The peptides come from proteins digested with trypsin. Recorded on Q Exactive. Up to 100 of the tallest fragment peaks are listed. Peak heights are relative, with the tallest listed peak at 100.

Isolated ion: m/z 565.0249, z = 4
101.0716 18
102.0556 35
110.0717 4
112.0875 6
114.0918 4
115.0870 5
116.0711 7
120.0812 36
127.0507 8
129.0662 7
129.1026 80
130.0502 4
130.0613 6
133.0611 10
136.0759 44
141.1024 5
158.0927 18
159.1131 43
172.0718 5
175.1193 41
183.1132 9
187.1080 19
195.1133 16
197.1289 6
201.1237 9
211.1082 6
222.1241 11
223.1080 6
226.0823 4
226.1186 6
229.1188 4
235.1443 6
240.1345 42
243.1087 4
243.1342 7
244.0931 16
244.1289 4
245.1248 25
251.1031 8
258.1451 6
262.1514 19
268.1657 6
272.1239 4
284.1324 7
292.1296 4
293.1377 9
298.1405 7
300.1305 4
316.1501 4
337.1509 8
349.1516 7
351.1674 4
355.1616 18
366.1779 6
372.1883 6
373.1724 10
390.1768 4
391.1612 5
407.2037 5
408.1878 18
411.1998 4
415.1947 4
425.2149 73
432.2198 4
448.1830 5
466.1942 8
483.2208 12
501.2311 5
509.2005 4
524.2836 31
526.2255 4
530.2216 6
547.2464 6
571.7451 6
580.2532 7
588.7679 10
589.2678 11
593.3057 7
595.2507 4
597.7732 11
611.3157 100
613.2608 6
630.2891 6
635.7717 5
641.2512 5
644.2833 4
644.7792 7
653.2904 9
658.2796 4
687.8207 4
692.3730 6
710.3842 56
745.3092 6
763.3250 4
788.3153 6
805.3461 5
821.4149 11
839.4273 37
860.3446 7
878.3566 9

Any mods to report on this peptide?
Modifications to report: none.

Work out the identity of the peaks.
101.07 [immonium Q] | 102.06 [a1] | 112.09 [immonium R-17] | 120.08 [immonium F] | 136.08 [immonium Y] | 158.09 [y1-17] | 159.11 [int(VS-28)] | 172.07 [int(GN)] | 175.12 [y1] | 187.11 [int(VS)] | 201.12 [int(EV-28)] | 211.11 [int(EV-18)] | 223.11 [int(YS-28)] | 229.12 [int(EV)] | 240.13 [b2-18] | 243.11 [int(NQ)] | 243.13 [int(IE)] | 244.09 [int(DQ)] | 244.13 [int(KD)] | 245.12 [y2-17] | 251.10 [int(YS)] | 258.15 [b2] | 262.15 [y2] | 298.14 [int(EVS-18)] | 300.13 [int(GNQ)] | 316.15 [int(EVS)] | 355.16 [b9(3+)] | 372.19 [int(KDQ)] | 373.17 [b3] | 391.16 [int(DQF)] | 407.20 [y3-18] | 408.19 [y3-17] | 415.19 [int(DKGN)] | 425.21 [y3] | 483.22 [b4-18] | 501.23 [b4] | 524.28 [y4] | 580.25 [b10-18(2+)] | 593.31 [y5-18] | 611.32 [y5] | 630.29 [b5-18] | 644.28 [b11-18(2+)] | 644.78 [b11-17(2+)] | 653.29 [b11(2+)] | 692.37 [y6-18] | 710.38 [y6] | 745.31 [b6-18] | 763.33 [b6] | 821.41 [y7-18] | 839.43 [y7] | 860.34 [b7-18] | 878.36 [b7]

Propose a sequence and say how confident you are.
1) EKDQFDDKGNQIEVSVYSR - 99%

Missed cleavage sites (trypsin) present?
n = 2; after K2 and K8.

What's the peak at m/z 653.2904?
Peak m/z 653.2904 -> b11(2+): the first 11 residues (EKDQFDDKGNQ), charge 2+.

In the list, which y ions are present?
y1, y2, y3, y4, y5, y6 and y7.